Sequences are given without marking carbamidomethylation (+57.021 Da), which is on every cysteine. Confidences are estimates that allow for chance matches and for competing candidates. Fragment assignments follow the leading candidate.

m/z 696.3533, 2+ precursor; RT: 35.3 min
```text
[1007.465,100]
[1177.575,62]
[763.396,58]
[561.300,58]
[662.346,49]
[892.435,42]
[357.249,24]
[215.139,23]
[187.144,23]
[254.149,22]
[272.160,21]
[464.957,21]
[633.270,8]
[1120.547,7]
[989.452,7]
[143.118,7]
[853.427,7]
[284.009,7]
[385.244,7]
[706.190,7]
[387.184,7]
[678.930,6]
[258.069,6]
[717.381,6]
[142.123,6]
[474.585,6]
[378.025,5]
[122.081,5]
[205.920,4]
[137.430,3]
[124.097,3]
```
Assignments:
y9	1007.465
y11	1177.575
y7	763.396
y5	561.300
y6	662.346
y8	892.435
a4	357.249
b2	215.139
a2	187.144
b3-H2O	254.149
b3	272.160
y10	1120.547
y9-H2O	989.452
b4	385.244
Best hit: LTGLDETTPTSTR
Conf.: 99%
Lower-ranked matches: none found
Molecular formula: C57H98N16O24 | Calculated mass: 1390.6940 Da | Precursor mass error: -1.4 ppm | Protein match: Transmembrane protein 51 (TMEM51, Q9NW97) | Position in protein: 164-176 | Taxon: Homo sapiens | Order not shown by the fragments: L1-T2, P9-R13

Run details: Biological source: Homo sapiens. Frag. method: HCD.